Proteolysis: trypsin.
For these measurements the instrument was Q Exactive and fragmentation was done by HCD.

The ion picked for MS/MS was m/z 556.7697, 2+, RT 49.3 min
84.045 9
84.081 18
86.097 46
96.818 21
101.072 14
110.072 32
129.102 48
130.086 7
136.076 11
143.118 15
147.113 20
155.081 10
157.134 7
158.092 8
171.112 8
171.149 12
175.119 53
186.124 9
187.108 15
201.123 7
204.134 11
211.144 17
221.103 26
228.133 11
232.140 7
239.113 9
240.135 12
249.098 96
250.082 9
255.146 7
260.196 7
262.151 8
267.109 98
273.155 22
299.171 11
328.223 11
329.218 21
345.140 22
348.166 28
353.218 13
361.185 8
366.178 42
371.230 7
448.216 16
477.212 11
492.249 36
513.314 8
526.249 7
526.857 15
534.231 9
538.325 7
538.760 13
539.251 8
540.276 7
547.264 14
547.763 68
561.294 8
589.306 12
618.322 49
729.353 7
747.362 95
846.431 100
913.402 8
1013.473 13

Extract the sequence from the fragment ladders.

Precursor m/z = 556.7697, charge = 2+, neutral mass = 1111.525 Da.

The y-ion series, read from the C-terminus, with a start of 19.018 (water plus a proton):
y1 175.119: +156.101 = R
y(n) 361.185: +186.066 = a gap consistent with W, or A + D, or E + G
y(n) 448.216: +87.031 = S
y(n) 561.294: +113.078 = L/I
y(n) 618.322: +57.028 = G
y(n) 747.362: +129.040 = E
y(n) 846.431: +99.069 = V
Beyond the last y ion, up to the whole peptide (MH+): 266.10 = a gap consistent with E + H

Beginning at a proton (1.007), read the b ions from the N-terminus:
b2 267.109: +266.102 = a gap consistent with E + H
b3 366.178: +99.069 = V

These steps get as far as (266.102 Da)VEGLS(186.066 Da)R, leaving the gaps open. I and L are not distinguished.

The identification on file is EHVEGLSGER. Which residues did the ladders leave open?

- EH: calculated 266.102, observed 266.102
- GE: calculated 186.064, observed 186.066
The whole peptide comes to 1111.526 Da, against 1111.525 measured.

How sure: 99%
Peak assignments: 175.119: y1+ +R | 361.185: y3+ +GE | 448.216: y4+ +S | 561.294: y5+ +L | 618.322: y6+ +G | 747.362: y7+ +E | 846.431: y8+ +V | 492.249: y9++ +H | 267.109: b2+ +EH | 366.178: b3+ +V | 158.092: y1-NH3+ | 729.353: y7-H2O+ | 249.098: b2-H2O+ | 348.166: b3-H2O+ | 477.212: b4-H2O+ | 534.231: b5-H2O+ | 239.113: a2+ | 547.763: parent-H2O++ | 143.118: int. GL-CO | 171.112: int. GL | 201.123: int. LS | 84.045: imm. E-H2O | 86.097: imm. L/I | 110.072: imm. H